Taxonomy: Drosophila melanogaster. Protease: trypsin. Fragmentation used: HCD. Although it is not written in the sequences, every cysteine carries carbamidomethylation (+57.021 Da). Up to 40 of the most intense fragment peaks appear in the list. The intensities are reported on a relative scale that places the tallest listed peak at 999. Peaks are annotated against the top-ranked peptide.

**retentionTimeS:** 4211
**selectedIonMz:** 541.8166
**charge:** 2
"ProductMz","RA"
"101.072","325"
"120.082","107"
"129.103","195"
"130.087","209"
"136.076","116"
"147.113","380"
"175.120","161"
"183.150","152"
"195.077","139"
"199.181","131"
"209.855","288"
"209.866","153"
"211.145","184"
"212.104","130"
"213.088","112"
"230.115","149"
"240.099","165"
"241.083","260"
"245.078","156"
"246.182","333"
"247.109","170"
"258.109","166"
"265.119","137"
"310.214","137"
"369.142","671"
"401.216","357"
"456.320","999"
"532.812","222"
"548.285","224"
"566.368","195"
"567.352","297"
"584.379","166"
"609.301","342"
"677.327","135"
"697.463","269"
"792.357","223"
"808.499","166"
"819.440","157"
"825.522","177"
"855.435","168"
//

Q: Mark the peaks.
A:
y1	147.11
y2	246.18
y4	456.32
y5	584.38
y6	697.46
y7	825.52
b2	258.11
y1-H2O	129.10
y1-NH3	130.09
y5-NH3	567.35
y7-NH3	808.50
b2-H2O	240.10
b2-NH3	241.08
b3-NH3	369.14
b5-H2O	609.30
b7-H2O	819.44
a1	101.07
a2	230.12
precursor-H2O^2	532.81
int PL-CO	183.15
int PL	211.15
int PLV	310.21

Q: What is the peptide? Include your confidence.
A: QEQIQPLVK
Probability: 99%
Other possibilities: none close

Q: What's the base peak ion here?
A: m/z 456.320 is y4: the last 4 residues (PLVK), charge 1+.